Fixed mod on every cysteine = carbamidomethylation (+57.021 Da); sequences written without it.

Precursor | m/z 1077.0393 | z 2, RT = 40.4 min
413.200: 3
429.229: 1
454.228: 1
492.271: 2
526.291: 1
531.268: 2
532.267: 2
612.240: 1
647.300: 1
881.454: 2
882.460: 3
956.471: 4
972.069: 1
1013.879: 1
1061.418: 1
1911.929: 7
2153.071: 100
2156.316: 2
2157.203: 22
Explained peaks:
ion	m/z
y5	531.27
y17	1911.93
y17++	956.47
prec	2153.07
Match: LQPTDVIVFHDEIDMAPGR (possible, 60%)

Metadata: Material from Caulobacter vibrioides NA1000 was analysed. Sample conditions: strain: NA1000; material: whole cells. The peptides result from digestion with trypsin. Instrument used: timsTOF Pro.